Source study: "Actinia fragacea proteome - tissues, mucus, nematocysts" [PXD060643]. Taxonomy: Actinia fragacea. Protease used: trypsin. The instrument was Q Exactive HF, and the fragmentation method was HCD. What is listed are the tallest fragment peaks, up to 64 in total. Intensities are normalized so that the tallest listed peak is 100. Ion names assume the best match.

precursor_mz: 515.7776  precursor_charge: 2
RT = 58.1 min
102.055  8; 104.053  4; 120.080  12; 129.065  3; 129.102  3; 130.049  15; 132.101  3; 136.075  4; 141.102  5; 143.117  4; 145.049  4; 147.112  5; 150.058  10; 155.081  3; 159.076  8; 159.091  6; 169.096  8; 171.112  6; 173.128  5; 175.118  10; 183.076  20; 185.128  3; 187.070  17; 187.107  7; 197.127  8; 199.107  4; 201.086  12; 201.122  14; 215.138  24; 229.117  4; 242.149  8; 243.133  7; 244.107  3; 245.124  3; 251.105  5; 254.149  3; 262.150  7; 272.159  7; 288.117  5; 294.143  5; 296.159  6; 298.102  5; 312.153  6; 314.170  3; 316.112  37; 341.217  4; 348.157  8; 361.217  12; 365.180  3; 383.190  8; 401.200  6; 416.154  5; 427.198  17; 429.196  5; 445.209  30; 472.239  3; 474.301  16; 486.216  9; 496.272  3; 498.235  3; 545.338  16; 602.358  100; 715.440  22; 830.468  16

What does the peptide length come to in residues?
Its length is 10 residues.

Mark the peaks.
{"y1 +R": 175.118, "y2 +S": 262.150, "y3 +V": 361.217, "y4 +L": 474.301, "y5 +A": 545.338, "y6 +G": 602.358, "y7 +L": 715.440, "y8 +D": 830.468, "b1 +[Acetyl]-S": 130.049, "b2 +A": 201.086, "b3 +D": 316.112, "b4 +L": 429.196, "b5 +G": 486.216, "y2-NH3": 245.124, "b2-H2O": 183.076, "b3-H2O": 298.102, "a1": 102.055, "a3": 288.117, "a4": 401.200, "GA internal": 129.065, "LG-CO internal": 143.117, "AD-CO internal": 159.076, "VS-H2O internal": 169.096, "LG internal": 171.112, "AL internal": 185.128, "AD internal": 187.070, "VS internal": 187.107, "DL-CO internal": 201.122, "DL internal": 229.117, "LGA internal": 242.149, "GALV internal": 341.217}

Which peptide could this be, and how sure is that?
1) [Acetyl]-SADLGALVSR	0.99